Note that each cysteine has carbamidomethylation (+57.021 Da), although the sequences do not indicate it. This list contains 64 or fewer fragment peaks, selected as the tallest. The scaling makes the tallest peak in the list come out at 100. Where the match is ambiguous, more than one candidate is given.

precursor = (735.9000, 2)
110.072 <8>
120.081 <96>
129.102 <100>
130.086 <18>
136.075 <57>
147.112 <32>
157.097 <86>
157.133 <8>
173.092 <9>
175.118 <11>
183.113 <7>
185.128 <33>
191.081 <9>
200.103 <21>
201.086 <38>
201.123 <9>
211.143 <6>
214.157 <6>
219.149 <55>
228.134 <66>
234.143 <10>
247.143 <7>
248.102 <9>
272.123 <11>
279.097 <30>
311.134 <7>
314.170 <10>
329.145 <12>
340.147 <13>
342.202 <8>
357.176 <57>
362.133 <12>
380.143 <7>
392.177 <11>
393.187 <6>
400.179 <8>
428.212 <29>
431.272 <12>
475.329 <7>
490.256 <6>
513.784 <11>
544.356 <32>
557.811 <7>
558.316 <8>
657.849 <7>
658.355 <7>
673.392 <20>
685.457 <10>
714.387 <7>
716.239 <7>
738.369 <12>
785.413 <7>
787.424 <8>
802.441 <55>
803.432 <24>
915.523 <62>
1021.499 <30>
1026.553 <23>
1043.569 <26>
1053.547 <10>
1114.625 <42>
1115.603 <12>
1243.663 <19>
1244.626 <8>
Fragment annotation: 147.112 = y1, 431.272 = y3, 544.356 = y4, 673.392 = y5, 802.441 = y6, 915.523 = y7, 1114.625 = y9, 557.811 = y9(2+), 1243.663 = y10, 657.849 = y11(2+), 157.097 = b1, 228.134 = b2, 357.176 = b3, 428.212 = b4, 130.086 = y1-NH3, 785.413 = y6-NH3, 1026.553 = y8-NH3, 513.784 = y8-NH3(2+), 129.102 = a1, 173.092 = AE-CO internal, 200.103 = AQ internal, 201.086 = AE internal, 272.123 = AEA internal, 311.134 = EAQ-H2O internal, 329.145 = EAQ internal, 400.179 = AEAQ internal, 558.316 = y9(2+) iso1, 658.355 = y11(2+) iso1
Top candidate: [Carbamyl]-LAEAQIEELRQK
Conf.: high, 99%
Mods: carbamylation on the N-terminus
Chemical formula: C62H107N19O22
Theoretical neutral mass: 1469.7838 Da
Share of listed intensity explained: 58%
Bonds covered: 10 of 11
Protein: Diablo IAP-binding mitochondrial protein (DIABLO, Q9NR28)
Location: 208-219
Observed mass: 1469.785 Da
Order not shown by the fragments: R10-Q11

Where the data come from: The biological source of the sample is Homo sapiens. The sample: material: lung tissue; clinical group: lung squamous cell carcinoma tumor; method: label-free LC-MS/MS, Q Exactive, basic reversed-phase fractionation; fraction: bRPLC fraction 09. Digestion protease: trypsin. Fragmentation technique: HCD.